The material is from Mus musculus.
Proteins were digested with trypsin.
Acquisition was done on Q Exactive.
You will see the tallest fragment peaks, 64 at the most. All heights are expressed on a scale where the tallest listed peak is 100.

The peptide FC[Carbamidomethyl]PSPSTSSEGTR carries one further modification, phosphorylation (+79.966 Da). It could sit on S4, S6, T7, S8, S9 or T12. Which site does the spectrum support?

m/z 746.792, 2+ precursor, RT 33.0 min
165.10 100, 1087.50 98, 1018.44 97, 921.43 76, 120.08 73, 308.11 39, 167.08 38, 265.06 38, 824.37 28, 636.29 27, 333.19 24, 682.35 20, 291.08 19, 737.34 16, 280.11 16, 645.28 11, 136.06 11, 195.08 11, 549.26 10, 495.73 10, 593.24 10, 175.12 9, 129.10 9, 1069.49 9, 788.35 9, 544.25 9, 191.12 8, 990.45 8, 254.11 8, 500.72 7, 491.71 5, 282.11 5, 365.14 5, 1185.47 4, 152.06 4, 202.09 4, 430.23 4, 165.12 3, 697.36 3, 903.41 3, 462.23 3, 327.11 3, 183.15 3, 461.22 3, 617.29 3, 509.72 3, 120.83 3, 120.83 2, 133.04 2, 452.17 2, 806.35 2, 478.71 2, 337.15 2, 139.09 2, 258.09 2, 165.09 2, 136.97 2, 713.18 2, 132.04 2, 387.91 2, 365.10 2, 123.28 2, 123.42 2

Placement on S4 fits y9^2 at 461.22, y8 at 824.37 and y9 at 921.43; placement on S6 does not. The ions y7 at 737.34, y8 at 824.37 and y9 at 921.43 fit S4 and not T7. Take y6 at 636.29, y8 at 824.37 and y9 at 921.43: this evidence fits S4 and not S8. The site turns out to be S4: FC[Carbamidomethyl]PS[Phospho]PSTSSEGTR.

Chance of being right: 99%
Fragment ions:
175.12 → y1
333.19 → y3
462.23 → y4
549.26 → y5
636.29 → y6
737.34 → y7
824.37 → y8
921.43 → y9
461.22 → y9^2
1185.47 → y11
593.24 → y11^2
308.11 → b2
903.41 → y9-18
990.45 → y10-98
495.73 → y10-98^2
1087.50 → y11-98
544.25 → y11-98^2
280.11 → a2
258.09 → C[Carbamidomethyl]P internal
265.06 → PS[Phospho] internal
120.08 → imm(F)
133.04 → imm(C(cam))